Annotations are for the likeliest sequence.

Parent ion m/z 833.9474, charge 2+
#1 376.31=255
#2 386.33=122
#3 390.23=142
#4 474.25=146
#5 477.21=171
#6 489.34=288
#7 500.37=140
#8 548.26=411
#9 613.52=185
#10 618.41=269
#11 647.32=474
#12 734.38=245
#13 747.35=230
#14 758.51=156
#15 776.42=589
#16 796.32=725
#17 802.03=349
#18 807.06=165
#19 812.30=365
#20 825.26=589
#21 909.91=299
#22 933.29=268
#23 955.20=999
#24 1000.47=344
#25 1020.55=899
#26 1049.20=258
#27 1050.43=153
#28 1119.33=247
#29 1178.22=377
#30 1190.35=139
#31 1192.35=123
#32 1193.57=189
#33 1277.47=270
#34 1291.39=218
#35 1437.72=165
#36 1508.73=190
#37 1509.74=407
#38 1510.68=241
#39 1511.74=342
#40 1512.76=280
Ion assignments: y1 = 376.31; b1 = 390.23; b2 = 477.21; y2 = 489.34; b3 = 548.26; y3 = 618.41; b4 = 647.32; b5 = 734.38; y4 = 747.35; precursor-H2O^2 = 825.26; y5 = 933.29; y6 = 1020.55; y9 = 1277.47; b9 = 1291.39
Suggested sequence: (tmt)-C(cam)SAVSWEELK(tmt) [99%]
Chemical formula: C68[13C]8H121N15[15N]2O22S; Error: +0.0 ppm; Matched intensity: 38%; Bonds covered: 9 of 9; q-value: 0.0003; Neutral mass: 1665.880 Da

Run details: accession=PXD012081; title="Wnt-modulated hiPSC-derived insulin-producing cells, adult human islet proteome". Organism of origin: Homo sapiens. Sample conditions: run type: fraction series; material: hiPSC-derived pancreatic endocrine cells and adult pancreatic islets (mixed in TMT pool); extract: basic pH reversed-phase peptide fraction. Digested with trypsin. Instrument = Orbitrap Fusion; fragmentation = CID. Fragments were measured at unit resolution, so match them within 0.5 m/z.